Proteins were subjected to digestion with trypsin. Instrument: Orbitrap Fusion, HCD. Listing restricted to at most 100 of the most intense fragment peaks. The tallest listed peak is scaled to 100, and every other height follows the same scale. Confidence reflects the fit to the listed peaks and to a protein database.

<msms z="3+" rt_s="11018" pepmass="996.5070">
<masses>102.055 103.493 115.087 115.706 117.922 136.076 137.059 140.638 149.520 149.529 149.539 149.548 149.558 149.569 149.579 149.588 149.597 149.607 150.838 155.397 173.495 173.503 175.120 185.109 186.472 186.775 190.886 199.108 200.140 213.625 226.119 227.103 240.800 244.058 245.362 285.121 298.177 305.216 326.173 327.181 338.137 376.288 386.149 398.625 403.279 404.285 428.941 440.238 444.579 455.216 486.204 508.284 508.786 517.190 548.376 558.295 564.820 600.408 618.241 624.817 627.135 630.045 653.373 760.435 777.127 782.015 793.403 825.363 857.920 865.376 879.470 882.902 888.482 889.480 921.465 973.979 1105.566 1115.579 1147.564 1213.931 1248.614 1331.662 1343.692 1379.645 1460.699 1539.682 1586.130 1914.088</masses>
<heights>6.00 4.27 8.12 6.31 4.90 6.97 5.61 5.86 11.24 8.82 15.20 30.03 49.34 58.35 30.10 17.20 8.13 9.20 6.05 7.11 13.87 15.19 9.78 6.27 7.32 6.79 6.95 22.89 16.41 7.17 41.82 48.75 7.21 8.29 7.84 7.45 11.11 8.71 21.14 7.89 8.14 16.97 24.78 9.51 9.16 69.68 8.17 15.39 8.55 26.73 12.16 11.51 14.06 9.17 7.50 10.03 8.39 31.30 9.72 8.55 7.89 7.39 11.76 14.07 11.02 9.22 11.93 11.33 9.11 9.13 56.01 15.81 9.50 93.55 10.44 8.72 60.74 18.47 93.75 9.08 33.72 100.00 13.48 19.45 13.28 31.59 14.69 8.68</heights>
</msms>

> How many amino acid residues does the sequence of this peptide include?
Its length is 23 residues.

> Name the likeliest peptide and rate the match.
[TMTpro]-VPVC[Carbamidomethyl]EPEVELAEPEPEPELEHVR (confident)

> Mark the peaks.
| m/z | ion |
|---|---|
| 1331.662 | y(11) |
| 889.480 | b(5) |
| 404.285 | b(1) |
| 1105.566 | y(9) |
| 879.470 | y(7) |
| 600.408 | b(3) |
| 455.216 | internal-EPEV |
| 326.173 | internal-PEV |
| 1115.579 | b(7) |
| 376.288 | a(1) |
| 440.238 | y(7)++ |
| 760.435 | b(4) |
| 1343.692 | b(9) |
| 1460.699 | y(12) |
| 486.204 | internal-PVC[Carbamidomethyl]E |
| 653.373 | y(5) |
| 175.120 | y(1) |
| 305.216 | intact tag |
| 102.055 | immonium E |

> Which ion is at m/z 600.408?
m/z 600.408 is identified as b(3), representing the first 3 residues (VPV), charge 1+.